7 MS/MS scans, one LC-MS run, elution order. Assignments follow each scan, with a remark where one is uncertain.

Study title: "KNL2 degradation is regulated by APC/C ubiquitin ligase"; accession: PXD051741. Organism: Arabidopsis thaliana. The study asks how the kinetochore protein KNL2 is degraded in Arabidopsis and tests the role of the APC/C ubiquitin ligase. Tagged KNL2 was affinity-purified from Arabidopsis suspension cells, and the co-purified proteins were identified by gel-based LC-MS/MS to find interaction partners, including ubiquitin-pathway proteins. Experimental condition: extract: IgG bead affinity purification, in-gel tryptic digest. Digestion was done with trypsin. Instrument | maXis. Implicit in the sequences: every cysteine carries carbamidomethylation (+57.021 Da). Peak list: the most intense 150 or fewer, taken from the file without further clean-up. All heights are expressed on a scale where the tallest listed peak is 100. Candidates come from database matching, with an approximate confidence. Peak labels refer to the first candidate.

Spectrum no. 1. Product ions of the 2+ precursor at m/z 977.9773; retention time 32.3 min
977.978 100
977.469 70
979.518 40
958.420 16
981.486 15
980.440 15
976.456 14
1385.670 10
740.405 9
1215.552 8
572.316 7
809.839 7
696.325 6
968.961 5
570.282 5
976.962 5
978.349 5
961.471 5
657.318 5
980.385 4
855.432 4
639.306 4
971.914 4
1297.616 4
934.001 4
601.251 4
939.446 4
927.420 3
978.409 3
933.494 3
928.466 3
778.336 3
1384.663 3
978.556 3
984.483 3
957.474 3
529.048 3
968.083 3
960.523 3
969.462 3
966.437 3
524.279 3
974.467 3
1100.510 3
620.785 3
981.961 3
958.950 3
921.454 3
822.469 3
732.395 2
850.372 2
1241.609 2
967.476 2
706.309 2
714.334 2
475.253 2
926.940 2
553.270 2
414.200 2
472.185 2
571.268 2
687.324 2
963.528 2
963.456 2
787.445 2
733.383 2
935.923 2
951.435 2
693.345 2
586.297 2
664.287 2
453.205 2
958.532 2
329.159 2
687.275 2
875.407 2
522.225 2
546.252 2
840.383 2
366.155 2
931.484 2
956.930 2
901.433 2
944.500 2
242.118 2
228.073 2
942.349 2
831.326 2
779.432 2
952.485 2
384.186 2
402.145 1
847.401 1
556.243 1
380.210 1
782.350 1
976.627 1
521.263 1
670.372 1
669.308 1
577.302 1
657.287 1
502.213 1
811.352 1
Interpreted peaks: b4 = 384.186; b5-18 = 453.205; y4 = 475.253; b6-17 = 553.270; b6 = 570.282; y5 = 572.316; b7-18 = 639.306; b7 = 657.318; y14^2 = 693.345; b8-18 = 696.325; b8 = 714.334; y7 = 740.405; b10-18 = 840.383; y8 = 855.432; prec-18^2 = 968.961; prec-18^2 iso1 = 969.462; prec^2 = 977.978; y9 = 984.483; b12 = 1100.510; b13 = 1215.552; y12 = 1241.609; y14 = 1385.670
Candidate: SPAQSVSGGSLEDPAPVNSR
Certainty: 0.85
Alternative assignments: none in contention
Modifications: none
Chemical formula: C80H131N25O32
Theoretical neutral mass: 1953.9392 Da
Share of listed intensity explained: 35%

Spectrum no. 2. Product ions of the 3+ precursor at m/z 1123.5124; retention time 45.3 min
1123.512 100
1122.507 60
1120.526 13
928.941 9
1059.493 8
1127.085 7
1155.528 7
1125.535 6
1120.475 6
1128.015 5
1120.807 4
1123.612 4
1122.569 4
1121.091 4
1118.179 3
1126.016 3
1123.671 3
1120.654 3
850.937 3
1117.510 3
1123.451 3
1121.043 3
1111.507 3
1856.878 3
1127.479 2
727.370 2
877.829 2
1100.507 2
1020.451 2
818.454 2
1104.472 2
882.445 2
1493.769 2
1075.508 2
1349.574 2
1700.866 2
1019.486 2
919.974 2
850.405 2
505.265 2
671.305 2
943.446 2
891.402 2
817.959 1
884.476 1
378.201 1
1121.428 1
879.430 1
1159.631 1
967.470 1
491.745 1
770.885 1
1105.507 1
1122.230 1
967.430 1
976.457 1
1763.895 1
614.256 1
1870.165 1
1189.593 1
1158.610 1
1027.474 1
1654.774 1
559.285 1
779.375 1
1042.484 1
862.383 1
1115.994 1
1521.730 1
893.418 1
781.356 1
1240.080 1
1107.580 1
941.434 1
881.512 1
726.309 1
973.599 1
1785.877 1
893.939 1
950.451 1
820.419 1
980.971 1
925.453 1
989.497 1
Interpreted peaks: y4 = 505.265; b15^2 = 779.375; y7 = 891.402; b17^2 = 893.418; b10-17 = 1042.484; b10 = 1059.493; prec-18^3 = 1117.510; prec^3 = 1123.512; y20^2 = 1155.528; y22-17^2 = 1240.080; y11 = 1349.574; b16-18 = 1654.774; b17 = 1785.877
Candidate: QGESDKIDSVPSNVTDISFNSEQQEEQTEK
Certainty: 0.60
Alternative assignments: none in contention

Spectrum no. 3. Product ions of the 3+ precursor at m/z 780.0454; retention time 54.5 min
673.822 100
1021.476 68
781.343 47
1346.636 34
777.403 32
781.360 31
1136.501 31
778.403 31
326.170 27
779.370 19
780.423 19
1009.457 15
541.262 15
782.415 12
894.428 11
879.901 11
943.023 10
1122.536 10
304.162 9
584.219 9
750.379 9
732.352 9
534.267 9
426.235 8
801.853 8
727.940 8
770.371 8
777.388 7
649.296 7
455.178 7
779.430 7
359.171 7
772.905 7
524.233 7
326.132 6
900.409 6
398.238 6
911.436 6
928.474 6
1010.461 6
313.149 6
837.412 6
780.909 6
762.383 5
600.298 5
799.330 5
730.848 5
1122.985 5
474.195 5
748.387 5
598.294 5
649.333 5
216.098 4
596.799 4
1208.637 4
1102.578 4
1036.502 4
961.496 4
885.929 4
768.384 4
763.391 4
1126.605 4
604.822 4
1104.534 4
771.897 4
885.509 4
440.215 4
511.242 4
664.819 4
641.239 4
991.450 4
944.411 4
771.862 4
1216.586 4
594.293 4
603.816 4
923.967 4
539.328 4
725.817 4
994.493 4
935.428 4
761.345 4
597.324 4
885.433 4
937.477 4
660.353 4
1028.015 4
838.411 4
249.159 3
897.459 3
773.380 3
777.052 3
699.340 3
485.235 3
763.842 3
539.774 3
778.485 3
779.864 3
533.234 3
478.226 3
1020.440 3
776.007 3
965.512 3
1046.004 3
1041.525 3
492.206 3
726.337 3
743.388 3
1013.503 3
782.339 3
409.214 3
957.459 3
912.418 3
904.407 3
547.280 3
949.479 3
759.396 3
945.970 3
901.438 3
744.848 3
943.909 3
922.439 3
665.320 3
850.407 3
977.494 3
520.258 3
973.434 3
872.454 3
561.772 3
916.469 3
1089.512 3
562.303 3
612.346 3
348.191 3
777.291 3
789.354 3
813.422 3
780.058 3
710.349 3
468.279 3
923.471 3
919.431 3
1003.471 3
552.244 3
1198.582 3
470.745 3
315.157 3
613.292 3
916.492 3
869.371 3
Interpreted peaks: b5-18 = 474.195; b5 = 492.206; y11^2 = 561.772; y5 = 562.303; y6 = 649.333; y14^2 = 710.349; y7 = 750.379; b8 = 761.345; y8 = 837.412; y8 iso1 = 838.411; y9 = 894.428; b10 = 919.431; y19^2 = 923.967; y10-18 = 991.450; y10 = 1009.457; y10 iso1 = 1010.461; y11-18 = 1104.534; y11 = 1122.536; b13-18 = 1198.582; b13 = 1216.586
Candidate: EAGFSPATTGPSILDGSTSSAAWK
Certainty: 0.90
Alternative assignments: none in contention
Modifications: none
Chemical formula: C102H156N26O37
Theoretical neutral mass: 2337.1125 Da
Share of listed intensity explained: 10%

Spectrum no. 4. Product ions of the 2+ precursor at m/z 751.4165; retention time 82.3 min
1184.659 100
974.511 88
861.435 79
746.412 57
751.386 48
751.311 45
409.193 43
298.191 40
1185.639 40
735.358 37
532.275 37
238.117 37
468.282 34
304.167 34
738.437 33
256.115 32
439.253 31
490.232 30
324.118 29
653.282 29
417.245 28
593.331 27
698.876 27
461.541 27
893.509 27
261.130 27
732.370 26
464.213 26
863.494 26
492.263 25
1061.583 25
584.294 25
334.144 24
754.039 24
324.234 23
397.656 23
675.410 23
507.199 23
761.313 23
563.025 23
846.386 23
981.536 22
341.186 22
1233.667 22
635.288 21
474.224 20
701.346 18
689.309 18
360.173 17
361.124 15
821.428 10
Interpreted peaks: y2 = 304.167; y4 = 532.275; y6 = 746.412; y7 = 861.435; y8 = 974.511; y10 = 1184.659
Candidate: GLFPLIDTLLDER
Certainty: 0.99
Alternative assignments: none in contention
Modifications: none
Chemical formula: C69H112N16O21
Theoretical neutral mass: 1500.8188 Da
Share of listed intensity explained: 24%

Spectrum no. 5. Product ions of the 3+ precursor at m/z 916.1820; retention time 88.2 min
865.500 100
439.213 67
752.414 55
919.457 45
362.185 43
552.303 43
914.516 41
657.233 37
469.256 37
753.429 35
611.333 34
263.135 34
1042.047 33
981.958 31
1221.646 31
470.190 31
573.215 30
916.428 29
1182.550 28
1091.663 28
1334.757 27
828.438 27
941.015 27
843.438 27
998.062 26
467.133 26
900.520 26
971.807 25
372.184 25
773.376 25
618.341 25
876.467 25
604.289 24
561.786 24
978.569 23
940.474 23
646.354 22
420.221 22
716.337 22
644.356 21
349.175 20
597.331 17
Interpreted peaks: b2 = 263.135; y3 = 439.213; y4 = 552.303; b9^2 = 561.786; b10^2 = 611.333; y6 = 752.414; b14^2 = 828.438; y7 = 865.500; b15-17^2 = 876.467; y8 = 978.569; b17^2 = 998.062; y9 = 1091.663; b10 = 1221.646; b11 = 1334.757
Candidate: VYLIDKEFNVIGYTLLLSLIEYK
Certainty: 0.90
Alternative assignments: none in contention
Modifications: none
Chemical formula: C133H208N26O36
Theoretical neutral mass: 2745.5245 Da
Share of listed intensity explained: 41%

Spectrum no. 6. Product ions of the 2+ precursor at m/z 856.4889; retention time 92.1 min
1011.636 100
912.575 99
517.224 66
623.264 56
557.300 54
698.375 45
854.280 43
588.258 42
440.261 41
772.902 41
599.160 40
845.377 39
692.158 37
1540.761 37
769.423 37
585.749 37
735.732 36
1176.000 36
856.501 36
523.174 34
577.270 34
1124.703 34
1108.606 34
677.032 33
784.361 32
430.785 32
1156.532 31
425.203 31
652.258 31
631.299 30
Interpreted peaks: b4 = 517.224; b5 = 588.258; y8 = 912.575; y9 = 1011.636; y10 = 1124.703
Candidate: (pyro)-QYIEAIVPPFIAVLR
Certainty: 0.90
Alternative assignments: none in contention
Modifications: cyclisation to pyroglutamate on the N-terminus
Chemical formula: C84H130N18O20
Theoretical neutral mass: 1710.9709 Da
Share of listed intensity explained: 27%

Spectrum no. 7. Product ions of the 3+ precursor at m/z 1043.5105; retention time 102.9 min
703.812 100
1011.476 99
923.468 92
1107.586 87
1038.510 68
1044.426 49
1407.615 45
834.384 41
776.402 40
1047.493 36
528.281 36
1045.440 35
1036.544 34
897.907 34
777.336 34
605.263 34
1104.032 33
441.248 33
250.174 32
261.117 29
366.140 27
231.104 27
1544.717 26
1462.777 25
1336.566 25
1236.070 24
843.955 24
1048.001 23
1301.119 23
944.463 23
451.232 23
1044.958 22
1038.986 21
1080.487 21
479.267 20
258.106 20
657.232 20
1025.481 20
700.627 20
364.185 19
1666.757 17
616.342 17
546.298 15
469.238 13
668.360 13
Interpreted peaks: y3 = 441.248; int(ALFF) = 479.267; y4 = 528.281; y6 = 776.402; y7 = 923.468; y8 = 1036.544; y9 = 1107.586; y12 = 1462.777; b16 = 1666.757
Candidate: IPEAYSSGSGEEQAFIQNLALFFTSFFK
Certainty: 0.90
Alternative assignments: none in contention
Modifications: none
Chemical formula: C147H210N32O44
Theoretical neutral mass: 3127.5179 Da
Share of listed intensity explained: 25%
Organism: Arabidopsis thaliana